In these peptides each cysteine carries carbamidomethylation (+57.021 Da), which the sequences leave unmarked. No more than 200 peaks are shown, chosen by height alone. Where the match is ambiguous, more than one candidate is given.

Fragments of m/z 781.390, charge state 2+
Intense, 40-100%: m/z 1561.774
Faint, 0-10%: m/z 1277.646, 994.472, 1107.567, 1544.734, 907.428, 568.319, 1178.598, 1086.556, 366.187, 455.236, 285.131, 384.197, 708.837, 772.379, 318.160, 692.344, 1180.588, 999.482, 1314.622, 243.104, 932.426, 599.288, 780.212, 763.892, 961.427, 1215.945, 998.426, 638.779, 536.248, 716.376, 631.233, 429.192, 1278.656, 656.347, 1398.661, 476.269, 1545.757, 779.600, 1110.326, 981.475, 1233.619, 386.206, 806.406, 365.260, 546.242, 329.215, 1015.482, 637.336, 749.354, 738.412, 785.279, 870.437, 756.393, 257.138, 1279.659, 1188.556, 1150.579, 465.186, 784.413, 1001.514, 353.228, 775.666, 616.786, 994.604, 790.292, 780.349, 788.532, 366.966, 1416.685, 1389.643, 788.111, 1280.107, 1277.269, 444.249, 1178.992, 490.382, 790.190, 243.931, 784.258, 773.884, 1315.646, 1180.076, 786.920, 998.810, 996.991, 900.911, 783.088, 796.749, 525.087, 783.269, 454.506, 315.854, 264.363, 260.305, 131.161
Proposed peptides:
1. HFVALSTNESEVTK (prob. 0.90)
Mods: none
Elemental formula: C68H108N18O24
Calculated mass: 1560.7784 Da
Intensity explained: 84%
Bonds covered: 10 of 13
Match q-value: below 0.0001
From protein: Glucose-6-phosphate isomerase (PDIGIT_LOCUS10794, A0A9W4UKJ0)
Residues: 246-259
Precursor neutral mass: 1560.765 Da
Order not fixed by the main ion series: H1-F2, E11-V12, T13-K14
Marked peaks: 476.269 is y4, 692.344 is y6 +ES, 907.428 is y8 +TN, 994.472 is y9 +S, 1178.598 is y11 +AL, 1277.646 is y12 +V, 285.131 is b2 +HF, 384.197 is b3 +V, 455.236 is b4 +A, 568.319 is b5 +L, 756.393 is b7 +ST, 870.437 is b8 +N, 999.482 is b9 +E, 1314.622 is b12 +SEV, 329.215 is y3-H2O, 366.187 is b3-H2O, 637.336 is b6-H2O, 981.475 is b9-H2O, 1398.661 is b13-NH3, 257.138 is a2, 772.379 is parent-H2O²⁺, 1561.774 is parent, 1278.656 is y12 13C, 1279.659 is y12 13C2

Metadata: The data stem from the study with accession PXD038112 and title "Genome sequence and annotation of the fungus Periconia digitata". Source organism: Periconia digitata. Conditions of this sample: strain: Y3 (CNCM I-4278); material: mycelium. Cleaved with trypsin. Note that the instrument was timsTOF Pro.